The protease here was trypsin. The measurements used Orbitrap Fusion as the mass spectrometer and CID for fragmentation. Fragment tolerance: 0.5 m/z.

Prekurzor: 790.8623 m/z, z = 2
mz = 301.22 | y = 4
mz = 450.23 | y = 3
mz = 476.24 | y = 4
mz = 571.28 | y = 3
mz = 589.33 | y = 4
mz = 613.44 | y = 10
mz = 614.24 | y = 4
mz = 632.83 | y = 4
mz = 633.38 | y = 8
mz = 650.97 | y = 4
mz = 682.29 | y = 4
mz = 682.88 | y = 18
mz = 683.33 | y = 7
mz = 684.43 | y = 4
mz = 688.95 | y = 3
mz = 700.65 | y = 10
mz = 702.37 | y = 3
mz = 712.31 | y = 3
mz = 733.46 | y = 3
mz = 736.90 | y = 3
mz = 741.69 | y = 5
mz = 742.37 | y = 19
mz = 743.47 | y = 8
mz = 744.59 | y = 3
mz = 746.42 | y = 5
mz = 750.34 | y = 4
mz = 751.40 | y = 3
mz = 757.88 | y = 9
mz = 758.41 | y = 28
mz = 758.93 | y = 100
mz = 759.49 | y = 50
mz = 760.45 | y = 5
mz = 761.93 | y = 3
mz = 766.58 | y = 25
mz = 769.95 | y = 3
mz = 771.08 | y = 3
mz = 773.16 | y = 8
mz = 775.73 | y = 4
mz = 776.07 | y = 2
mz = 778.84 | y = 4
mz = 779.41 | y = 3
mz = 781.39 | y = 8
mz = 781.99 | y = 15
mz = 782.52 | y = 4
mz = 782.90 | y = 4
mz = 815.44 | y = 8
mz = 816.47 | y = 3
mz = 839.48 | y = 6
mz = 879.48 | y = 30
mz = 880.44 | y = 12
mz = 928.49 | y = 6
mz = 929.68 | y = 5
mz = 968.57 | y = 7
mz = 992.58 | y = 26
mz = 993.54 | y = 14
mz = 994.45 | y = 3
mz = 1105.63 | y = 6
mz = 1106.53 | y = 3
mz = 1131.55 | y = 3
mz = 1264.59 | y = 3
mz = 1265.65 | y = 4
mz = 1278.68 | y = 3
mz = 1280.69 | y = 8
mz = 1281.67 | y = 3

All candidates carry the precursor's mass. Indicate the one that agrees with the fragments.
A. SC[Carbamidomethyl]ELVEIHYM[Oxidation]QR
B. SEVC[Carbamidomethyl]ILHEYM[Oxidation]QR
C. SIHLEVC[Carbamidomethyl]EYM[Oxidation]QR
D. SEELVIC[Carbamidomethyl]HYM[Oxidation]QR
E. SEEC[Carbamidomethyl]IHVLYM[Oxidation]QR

Candidate B: SEVC[Carbamidomethyl]ILHEYM[Oxidation]QR. A count of matched b and y ions gives 8 for A, 16 for B, 7 for C, 7 for D and 6 for E.

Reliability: 0.99
Labelled peaks: {"879.48": "y6", "992.58": "y7", "742.37": "y5", "682.88": "y10^2", "781.99": "prec-H2O^2", "993.54": "y7 13C", "880.44": "y6 13C", "613.44": "y4", "633.38": "y9^2", "743.47": "y5 13C", "968.57": "b8", "1105.63": "y8", "839.48": "b7", "1265.65": "y9", "589.33": "b5", "476.24": "b4", "614.24": "y4 13C", "1106.53": "y8 13C", "450.23": "y3", "702.37": "b6", "1278.68": "b10", "1131.55": "b9", "571.28": "b5-H2O"}